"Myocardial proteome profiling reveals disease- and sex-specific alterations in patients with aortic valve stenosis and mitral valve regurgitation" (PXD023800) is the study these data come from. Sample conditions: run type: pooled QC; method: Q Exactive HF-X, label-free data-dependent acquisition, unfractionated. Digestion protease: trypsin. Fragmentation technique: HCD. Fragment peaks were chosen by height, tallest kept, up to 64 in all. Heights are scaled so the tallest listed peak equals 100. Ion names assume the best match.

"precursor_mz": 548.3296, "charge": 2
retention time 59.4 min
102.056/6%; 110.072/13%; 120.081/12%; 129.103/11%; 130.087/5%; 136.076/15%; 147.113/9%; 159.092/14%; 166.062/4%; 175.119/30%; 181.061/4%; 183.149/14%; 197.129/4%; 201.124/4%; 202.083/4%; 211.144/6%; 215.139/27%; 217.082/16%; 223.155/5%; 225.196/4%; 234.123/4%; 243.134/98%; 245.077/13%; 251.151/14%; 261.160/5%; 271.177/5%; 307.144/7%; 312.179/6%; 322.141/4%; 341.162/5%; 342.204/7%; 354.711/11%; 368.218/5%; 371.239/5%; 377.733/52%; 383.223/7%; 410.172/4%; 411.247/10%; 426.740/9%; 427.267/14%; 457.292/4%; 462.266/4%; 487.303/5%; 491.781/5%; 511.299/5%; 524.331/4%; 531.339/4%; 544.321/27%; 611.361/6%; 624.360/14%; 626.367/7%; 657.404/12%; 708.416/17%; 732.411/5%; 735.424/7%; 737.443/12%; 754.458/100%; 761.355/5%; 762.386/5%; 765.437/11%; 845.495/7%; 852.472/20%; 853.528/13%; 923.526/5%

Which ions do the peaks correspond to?
147.113 y1 +K, 457.292 y4 +GRP, 544.321 y5 +S, 657.404 y6 +I, 754.458 y7 +P, 377.733 y7++, 853.528 y8 +V, 427.267 y8++, 243.134 b2 +IE, 342.204 b3 +V, 129.103 y1-H2O, 130.087 y1-NH3, 215.139 a2, 183.149 PI-CO internal, 197.129 VP internal, 201.124 IS internal, 211.144 PI internal, 511.299 PISGR internal, 102.056 imm. E

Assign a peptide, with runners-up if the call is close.
IEVPISGRPK [very strong]

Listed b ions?
b2 and b3.

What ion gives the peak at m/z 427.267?
m/z 427.267: y8++, the last 8 residues (VPISGRPK), charge 2+.

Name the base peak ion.
The ion y7 accounts for m/z 754.458: the last 7 residues (PISGRPK), charge 1+.